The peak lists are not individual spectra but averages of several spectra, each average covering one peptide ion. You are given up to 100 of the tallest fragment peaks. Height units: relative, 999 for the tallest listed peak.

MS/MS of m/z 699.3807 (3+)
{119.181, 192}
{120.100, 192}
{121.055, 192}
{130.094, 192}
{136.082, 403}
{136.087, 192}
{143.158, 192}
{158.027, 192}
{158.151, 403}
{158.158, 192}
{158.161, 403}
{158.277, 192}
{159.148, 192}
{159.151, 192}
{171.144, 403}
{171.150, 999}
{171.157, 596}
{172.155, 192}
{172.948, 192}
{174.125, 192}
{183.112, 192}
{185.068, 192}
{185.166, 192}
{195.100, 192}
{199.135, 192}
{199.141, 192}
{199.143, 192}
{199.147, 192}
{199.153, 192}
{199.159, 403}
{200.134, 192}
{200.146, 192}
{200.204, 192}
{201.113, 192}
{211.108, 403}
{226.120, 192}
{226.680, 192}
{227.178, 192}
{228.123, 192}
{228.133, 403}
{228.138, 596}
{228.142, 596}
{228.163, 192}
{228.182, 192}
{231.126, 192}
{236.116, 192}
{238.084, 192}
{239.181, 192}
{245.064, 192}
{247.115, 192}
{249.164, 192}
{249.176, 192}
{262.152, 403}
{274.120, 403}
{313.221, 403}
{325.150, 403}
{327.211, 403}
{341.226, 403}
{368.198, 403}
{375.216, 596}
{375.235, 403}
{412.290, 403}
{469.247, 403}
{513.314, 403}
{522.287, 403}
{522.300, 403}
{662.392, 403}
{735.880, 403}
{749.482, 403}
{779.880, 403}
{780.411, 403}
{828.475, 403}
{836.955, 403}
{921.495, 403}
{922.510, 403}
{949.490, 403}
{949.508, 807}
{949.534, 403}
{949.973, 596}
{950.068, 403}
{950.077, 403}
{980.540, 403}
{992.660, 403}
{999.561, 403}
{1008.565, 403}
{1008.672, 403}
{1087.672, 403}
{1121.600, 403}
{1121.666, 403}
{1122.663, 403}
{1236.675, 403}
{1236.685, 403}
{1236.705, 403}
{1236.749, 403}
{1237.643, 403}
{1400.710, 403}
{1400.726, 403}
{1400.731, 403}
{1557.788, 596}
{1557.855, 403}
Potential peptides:
#1 VVGGLLSAYDLSGDKVFLDK (confidence 99%)
Mods: none
Elemental formula: C96H154N22O30
Monoisotopic mass: 2095.1201 Da
Bonds covered: 10 of 19
Order taken from the database: G3-L6, A8-Y9, G13-D14, K15-V16, L18-K20
Fragment matches: a2 (171.150), y3 (375.216), y14 (1557.788), y6²⁺ (375.235), y4 (522.287), y13²⁺ (735.880), y6 (749.482), y8 (921.495), y8+i (922.510), y18²⁺ (949.490), y9 (1008.565), y10 (1121.600), y11 (1236.675), a2+i (172.155), b2 (199.143), a3 (228.163)

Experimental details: The biological source of the sample is Zea mays. Peptide fragmentation: CID.